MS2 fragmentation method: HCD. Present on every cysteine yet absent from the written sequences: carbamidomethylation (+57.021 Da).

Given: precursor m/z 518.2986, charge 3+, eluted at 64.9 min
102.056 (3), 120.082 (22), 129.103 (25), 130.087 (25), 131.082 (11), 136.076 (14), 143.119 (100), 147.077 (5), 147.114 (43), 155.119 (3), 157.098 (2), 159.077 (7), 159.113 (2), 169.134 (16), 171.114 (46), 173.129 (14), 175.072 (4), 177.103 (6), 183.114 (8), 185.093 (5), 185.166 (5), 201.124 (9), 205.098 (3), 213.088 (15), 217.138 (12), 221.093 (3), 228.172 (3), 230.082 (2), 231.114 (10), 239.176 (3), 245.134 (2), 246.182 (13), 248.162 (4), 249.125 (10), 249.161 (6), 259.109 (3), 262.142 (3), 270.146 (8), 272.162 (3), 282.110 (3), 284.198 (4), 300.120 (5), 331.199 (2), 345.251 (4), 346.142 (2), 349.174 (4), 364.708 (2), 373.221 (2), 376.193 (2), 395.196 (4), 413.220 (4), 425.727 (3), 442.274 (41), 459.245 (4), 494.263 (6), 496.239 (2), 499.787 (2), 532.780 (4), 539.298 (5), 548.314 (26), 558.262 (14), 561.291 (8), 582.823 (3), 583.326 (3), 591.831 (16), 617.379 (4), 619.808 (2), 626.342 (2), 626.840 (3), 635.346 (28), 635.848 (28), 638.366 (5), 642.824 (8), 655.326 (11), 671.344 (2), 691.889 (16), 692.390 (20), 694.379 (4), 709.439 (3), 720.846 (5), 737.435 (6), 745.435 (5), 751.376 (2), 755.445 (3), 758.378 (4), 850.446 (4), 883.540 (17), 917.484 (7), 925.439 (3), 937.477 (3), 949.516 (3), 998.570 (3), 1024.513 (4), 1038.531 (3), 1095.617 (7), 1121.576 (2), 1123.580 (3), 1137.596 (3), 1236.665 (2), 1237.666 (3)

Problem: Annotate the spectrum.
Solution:
mz,ion
147.114,y1
246.182,y2
345.251,y3
173.129,y3 2+
883.540,y8
442.274,y8 2+
998.570,y9
499.787,y9 2+
1095.617,y10
548.314,y10 2+
591.831,y11 2+
635.346,y12 2+
691.889,y13 2+
171.114,b2
284.198,b3
129.103,y1-H2O
130.087,y1-NH3
228.172,y2-H2O
582.823,y11-H2O 2+
626.342,y12-H2O 2+
143.119,a2
147.077,int SS-CO
157.098,int SP-CO
175.072,int SS
183.114,int IS-H2O
185.093,int SP
201.124,int IS
213.088,int PD
282.110,int SPD-H2O
300.120,int SPD
539.298,int PVRGE
638.366,int PVRGEV
102.056,E immonium
583.326,y11-H2O 2+ M+1
626.840,y12-H2O 2+ M+1
635.848,y12 2+ M+1
692.390,y13 2+ M+1

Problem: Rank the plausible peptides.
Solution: AVISSPDPVRGEVVK
Est. probability: 99%
Apparently also in the isolation window: SAIYGFGDQSNLRK (3+), giving b2 159.077, b3 272.162, y5 617.379, y6 745.435, y8 917.484, y10 1121.576